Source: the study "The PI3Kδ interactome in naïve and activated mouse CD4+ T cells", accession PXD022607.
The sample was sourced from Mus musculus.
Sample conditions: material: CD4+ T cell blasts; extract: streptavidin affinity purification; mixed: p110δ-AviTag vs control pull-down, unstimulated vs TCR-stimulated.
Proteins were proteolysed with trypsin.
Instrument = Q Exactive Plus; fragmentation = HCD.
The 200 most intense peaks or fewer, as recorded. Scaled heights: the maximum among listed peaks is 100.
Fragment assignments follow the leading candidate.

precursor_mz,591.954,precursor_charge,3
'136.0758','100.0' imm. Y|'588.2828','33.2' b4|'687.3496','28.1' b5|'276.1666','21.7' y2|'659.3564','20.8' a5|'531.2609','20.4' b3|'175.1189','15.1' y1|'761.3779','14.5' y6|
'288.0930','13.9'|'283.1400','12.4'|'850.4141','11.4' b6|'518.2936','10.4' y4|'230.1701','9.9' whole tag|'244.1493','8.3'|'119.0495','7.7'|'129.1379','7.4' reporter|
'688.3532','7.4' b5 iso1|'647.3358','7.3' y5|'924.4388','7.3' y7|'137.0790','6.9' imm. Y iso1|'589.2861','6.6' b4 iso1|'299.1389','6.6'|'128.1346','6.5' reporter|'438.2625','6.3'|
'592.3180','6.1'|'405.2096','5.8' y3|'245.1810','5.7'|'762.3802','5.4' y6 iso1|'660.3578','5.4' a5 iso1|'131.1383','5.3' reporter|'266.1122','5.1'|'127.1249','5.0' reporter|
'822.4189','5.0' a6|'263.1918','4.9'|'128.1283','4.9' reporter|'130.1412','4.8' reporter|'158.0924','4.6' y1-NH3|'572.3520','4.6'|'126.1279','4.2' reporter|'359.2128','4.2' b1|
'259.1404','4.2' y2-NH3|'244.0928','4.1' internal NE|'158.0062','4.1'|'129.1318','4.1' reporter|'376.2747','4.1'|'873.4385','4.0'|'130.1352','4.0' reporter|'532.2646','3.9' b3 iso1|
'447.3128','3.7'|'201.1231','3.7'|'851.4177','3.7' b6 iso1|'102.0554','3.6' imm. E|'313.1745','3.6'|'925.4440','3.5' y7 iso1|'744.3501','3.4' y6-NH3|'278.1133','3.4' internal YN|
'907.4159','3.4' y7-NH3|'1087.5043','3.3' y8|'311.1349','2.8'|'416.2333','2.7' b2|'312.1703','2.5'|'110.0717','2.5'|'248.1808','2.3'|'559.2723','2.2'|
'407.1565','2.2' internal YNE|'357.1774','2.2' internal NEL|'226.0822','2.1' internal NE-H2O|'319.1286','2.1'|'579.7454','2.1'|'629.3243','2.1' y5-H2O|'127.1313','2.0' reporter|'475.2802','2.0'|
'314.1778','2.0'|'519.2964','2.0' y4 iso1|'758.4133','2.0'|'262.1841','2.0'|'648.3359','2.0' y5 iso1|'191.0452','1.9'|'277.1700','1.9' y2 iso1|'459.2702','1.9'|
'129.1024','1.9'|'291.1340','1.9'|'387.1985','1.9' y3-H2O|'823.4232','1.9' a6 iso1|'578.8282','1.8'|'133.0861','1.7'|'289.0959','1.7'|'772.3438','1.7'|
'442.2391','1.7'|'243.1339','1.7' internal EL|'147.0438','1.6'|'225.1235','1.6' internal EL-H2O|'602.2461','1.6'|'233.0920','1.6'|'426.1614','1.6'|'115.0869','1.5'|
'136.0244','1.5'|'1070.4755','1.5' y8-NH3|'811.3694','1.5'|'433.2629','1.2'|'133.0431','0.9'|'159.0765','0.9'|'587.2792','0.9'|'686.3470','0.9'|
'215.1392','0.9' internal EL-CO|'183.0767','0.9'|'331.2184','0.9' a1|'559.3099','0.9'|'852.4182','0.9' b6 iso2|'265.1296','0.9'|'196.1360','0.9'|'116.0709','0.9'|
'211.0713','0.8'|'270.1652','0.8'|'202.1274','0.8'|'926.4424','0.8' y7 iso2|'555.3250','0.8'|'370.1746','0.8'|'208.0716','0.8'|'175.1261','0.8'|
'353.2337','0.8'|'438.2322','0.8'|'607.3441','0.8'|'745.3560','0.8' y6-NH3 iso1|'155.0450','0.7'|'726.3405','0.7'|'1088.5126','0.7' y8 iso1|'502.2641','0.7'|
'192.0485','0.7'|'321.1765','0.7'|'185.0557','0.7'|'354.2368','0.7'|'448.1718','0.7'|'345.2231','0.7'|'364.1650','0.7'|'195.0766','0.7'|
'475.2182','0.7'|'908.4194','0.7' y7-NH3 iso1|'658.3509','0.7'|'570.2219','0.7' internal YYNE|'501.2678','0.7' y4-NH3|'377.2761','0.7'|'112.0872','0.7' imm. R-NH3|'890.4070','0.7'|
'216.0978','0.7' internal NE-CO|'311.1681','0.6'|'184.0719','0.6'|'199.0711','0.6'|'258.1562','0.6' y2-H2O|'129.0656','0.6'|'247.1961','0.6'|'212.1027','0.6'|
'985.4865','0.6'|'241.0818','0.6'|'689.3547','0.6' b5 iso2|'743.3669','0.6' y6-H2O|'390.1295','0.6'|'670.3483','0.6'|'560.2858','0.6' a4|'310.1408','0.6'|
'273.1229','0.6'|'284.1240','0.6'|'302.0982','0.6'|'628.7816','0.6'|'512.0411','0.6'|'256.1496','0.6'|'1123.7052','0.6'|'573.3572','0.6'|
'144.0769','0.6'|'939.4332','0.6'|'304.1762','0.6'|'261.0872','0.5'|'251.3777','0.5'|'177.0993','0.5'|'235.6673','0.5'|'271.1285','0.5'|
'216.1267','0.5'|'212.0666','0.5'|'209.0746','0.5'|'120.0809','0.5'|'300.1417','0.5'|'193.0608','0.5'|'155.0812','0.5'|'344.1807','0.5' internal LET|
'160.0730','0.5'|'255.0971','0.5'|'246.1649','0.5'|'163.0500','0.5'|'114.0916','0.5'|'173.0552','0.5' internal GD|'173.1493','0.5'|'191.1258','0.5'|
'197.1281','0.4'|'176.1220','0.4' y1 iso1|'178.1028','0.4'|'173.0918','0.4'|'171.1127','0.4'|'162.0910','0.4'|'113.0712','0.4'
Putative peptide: [TMT6plex]-EGDGVYYNELETR
Match probability: 99%
PTMs: a TMT 6/10/11-plex tag on the N-terminus | Theoretical neutral mass: 1772.8420 Da | Intensity explained: 69% | Cleavages seen: 12 of 12 | Taxon: Mus musculus | Neutral mass: 1772.840 Da